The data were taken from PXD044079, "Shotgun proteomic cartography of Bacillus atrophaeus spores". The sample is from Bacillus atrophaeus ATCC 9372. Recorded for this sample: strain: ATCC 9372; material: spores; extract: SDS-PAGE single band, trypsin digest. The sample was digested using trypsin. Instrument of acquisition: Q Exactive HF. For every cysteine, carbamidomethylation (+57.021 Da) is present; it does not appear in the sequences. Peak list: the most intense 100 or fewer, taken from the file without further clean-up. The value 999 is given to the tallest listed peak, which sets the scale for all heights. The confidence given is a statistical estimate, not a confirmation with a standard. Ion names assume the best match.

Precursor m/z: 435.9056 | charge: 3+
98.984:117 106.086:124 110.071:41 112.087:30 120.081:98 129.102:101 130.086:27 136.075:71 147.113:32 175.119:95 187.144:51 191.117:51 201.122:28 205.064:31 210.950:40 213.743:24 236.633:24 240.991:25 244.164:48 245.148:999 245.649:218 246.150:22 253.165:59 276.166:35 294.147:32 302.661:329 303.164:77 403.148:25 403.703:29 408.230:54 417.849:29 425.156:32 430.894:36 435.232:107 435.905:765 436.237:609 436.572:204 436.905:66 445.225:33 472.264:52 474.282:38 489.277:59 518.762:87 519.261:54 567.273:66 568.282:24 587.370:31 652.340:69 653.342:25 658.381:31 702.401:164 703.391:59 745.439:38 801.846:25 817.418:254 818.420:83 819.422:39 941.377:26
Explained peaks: 175.119 y1 | 276.166 y2 | 245.148 y4++ | 302.661 y5++ | 445.225 y8++ | 518.762 y9++ | 474.282 b4 | 587.370 b5 | 817.418 b7 | 472.264 y4-NH3 | 236.633 y4-NH3++ | 294.147 y5-NH3++ | 253.165 b2-NH3 | 435.905 parent+++ | 112.087 imm(R-NH3) | 120.081 imm(F) | 245.649 y4++ iso1 | 246.150 y4++ iso2 | 303.164 y5++ iso1 | 436.237 parent+++ iso1 | 436.572 parent+++ iso2 | 436.905 parent+++ iso3 | 519.261 y9++ iso1 | 818.420 b7 iso1 | 819.422 b7 iso2
Top candidate: LRFGLDDGRTR, 99%
PTMs: none | Calculated monoisotopic mass: 1304.6949 Da | Precursor error: +0.0 ppm | Intensity explained: 72% | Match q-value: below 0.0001 | Source protein: RNA polymerase sigma factor SigA (sigA, A0ABM5LZD1) | Protein positions: 322-332 | Species: Bacillus atrophaeus